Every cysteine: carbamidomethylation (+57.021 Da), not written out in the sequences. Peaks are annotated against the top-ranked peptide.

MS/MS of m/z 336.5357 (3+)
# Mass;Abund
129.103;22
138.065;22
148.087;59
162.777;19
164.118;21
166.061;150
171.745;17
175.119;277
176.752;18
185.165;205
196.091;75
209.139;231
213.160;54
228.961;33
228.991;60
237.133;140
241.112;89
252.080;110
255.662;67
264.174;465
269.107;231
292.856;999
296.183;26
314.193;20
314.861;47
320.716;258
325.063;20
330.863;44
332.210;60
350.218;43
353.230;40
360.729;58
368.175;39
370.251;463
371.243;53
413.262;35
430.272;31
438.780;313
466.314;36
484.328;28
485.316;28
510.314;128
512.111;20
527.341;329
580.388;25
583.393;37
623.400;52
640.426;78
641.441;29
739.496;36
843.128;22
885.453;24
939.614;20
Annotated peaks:
mz,ion
175.119,y1 +R
527.341,y4 +PVR
264.174,y4++
640.426,y5 +I
320.716,y5++
739.496,y6 +V
370.251,y6++
438.780,y7++ +H
292.856,y7+++
269.107,b2 +MH
368.175,b3 +V
314.193,y2-NH3
413.262,y3-NH3
510.314,y4-NH3
255.662,y4-NH3++
623.400,y5-NH3
241.112,a2
330.863,precursor-NH3+++
185.165,int VI-CO
209.139,int HV-CO
213.160,int VI
237.133,int HV
350.218,int HVI
353.230,int PVR
466.314,int IPVR
Match: MHVIPVRR - almost certain
Matched intensity: 80%
Backbone bonds with an ion: 5 of 7
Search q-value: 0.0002

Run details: Sample details: organism: Metallosphaera javensis; material: whole cells; treatment: none (host monoculture). Proteins were digested with trypsin. Instrument: Orbitrap Exploris 480; fragmentation: HCD.